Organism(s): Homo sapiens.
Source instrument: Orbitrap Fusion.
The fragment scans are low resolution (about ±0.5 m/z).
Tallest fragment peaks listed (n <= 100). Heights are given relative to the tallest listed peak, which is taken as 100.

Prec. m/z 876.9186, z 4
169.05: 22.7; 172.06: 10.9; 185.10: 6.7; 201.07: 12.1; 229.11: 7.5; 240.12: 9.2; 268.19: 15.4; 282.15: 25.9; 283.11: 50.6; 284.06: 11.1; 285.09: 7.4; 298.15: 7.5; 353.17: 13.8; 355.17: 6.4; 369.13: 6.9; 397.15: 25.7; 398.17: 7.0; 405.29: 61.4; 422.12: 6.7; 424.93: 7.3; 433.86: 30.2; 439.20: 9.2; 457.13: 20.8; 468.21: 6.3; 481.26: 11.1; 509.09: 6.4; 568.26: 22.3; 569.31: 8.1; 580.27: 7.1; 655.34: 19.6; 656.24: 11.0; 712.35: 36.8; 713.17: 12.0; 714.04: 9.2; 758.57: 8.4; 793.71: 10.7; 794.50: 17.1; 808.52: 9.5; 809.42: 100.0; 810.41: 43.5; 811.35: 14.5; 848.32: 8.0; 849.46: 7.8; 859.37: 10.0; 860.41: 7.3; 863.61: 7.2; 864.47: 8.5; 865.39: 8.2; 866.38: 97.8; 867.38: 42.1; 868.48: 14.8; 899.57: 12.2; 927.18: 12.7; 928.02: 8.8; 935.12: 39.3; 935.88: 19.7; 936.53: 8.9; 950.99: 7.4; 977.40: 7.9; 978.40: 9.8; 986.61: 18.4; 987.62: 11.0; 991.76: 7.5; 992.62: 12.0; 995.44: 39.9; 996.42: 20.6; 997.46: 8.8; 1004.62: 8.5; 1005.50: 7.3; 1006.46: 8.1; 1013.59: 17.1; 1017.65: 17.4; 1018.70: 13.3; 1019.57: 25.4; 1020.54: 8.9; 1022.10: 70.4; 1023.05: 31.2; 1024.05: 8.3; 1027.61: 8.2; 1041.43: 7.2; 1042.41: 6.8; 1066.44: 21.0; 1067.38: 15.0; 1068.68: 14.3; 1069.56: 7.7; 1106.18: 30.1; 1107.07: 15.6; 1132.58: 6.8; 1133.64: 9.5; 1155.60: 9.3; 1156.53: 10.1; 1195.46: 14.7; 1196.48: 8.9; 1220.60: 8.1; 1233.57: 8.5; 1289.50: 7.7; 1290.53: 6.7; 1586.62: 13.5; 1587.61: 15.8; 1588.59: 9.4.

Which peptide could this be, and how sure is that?
SSPGQPEAGPEGAQER(+10.01)PSQAAPAVEAEGPGSSQAPR(+10.01) 99%

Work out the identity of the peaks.
185.10 = y1 | 282.15 = y2 | 353.17 = y3 | 481.26 = y4 | 568.26 = y5 | 655.34 = y6 | 712.35 = y7 | 809.42 = y8 | 405.29 = y8(2+) | 866.38 = y9 | 433.86 = y9(2+) | 995.44 = y10 | 1066.44 = y11 | 1195.46 = y12 | 457.13 = b5 | 229.11 = b5(2+) | 950.99 = b19(2+) | 986.61 = b20(2+) | 1022.10 = b21(2+) | 1106.18 = b23(2+) | 1155.60 = b24(2+) | 439.20 = b5-18 | 569.31 = y5 13C | 656.24 = y6 13C | 713.17 = y7 13C | 810.41 = y8 13C | 867.38 = y9 13C | 996.42 = y10 13C | 1067.38 = y11 13C | 1196.48 = y12 13C

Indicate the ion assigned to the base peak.
At m/z 809.42: y8, corresponding to the last 8 residues (PGSSQAPR), charge 1+.

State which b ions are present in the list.
b5, b19, b20, b21, b23 and b24.

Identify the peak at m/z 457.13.
The ion b5 gives the peak at m/z 457.13; it corresponds to the first 5 residues (SSPGQ), charge 1+.

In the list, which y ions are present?
y1, y2, y3, y4, y5, y6, y7, y8, y9, y10, y11 and y12.